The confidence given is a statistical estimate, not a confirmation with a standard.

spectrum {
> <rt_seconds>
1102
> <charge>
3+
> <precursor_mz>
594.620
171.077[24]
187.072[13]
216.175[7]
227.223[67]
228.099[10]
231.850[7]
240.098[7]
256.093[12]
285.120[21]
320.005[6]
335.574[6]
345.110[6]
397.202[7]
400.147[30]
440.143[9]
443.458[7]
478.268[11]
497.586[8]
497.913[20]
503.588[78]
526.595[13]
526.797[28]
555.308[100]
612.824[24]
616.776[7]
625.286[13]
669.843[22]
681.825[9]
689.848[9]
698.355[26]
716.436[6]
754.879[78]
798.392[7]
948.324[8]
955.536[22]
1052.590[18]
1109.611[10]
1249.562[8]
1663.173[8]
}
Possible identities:
1. EGSP[Oxidation]GNDGPP[Oxidation]GRP[Oxidation]GAAGIK | 0.40
Labelled peaks: 555.308 (y12^2) | 754.879 (y16^2) | 503.588 (y16^3) | 400.147 (int(P[Oxidation]GND)) | 526.797 (y11^2) | 698.355 (y15^2) | 612.824 (y13^2) | 171.077 (int(P[Oxidation]G)) | 669.843 (y14^2) | 955.536 (y10) | 285.120 (int(P[Oxidation]GN)) | 1052.590 (y11) | 187.072 (b2) | 256.093 (b3-H2O) | 478.268 (y10^2) | 1109.611 (y12) | 689.848 (y15-NH3^2) | 798.392 (y17^2)

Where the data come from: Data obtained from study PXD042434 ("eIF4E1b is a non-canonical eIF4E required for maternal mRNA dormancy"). Origin (species): Danio rerio. Digestion protease: trypsin. Peptides were fragmented with HCD.